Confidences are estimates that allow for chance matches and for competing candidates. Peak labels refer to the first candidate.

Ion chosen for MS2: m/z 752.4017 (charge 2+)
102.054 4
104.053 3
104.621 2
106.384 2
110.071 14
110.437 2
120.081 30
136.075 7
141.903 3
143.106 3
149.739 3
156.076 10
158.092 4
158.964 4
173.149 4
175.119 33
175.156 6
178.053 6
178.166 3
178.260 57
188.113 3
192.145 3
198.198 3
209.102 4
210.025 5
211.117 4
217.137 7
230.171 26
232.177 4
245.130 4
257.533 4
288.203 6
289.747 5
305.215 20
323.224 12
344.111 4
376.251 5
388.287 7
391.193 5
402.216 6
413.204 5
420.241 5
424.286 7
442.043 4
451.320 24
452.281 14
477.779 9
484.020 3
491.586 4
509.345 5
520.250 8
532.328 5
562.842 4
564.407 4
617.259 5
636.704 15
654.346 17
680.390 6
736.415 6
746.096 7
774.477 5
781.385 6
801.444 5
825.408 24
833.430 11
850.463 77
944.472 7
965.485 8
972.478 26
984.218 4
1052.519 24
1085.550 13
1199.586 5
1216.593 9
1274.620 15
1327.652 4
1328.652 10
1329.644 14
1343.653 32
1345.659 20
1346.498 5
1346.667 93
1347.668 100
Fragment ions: y1 +R at 175.119, y2 +I at 288.203, y4 +LM at 532.328, y6 +GF at 736.415, y7 +N at 850.463, y8 +D at 965.485, y9 +S at 1052.519, b1 +(+304.21)-F at 452.281, b3 +SD at 654.346, b5 +NG at 825.408, b6 +F at 972.478, b7 +L at 1085.550, b8 +M at 1216.593, y1-NH3 at 158.092, y3-NH3 at 402.216, y7-NH3 at 833.430, b8-NH3 at 1199.586, a1 at 424.286, imm M at 104.053, imm F at 120.081, tag ion at 305.215
Assignment: (+304.21)-FSDNGFLMIR, 0.99
Theoretical neutral mass: 1502.7876 Da
Intensity explained: 34%
Backbone bonds with an ion: 9 of 9
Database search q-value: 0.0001
Source protein: Beta-mannosidase (Manba, Q8K2I4)
Taxon: Mus musculus

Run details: Species: Mus musculus. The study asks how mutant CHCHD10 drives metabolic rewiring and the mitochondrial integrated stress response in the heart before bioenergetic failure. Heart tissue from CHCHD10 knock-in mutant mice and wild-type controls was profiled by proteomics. Experimental condition: material: heart. The digest was prepared with trypsin. Mass spectrometer Orbitrap Fusion Lumos, fragmentation HCD.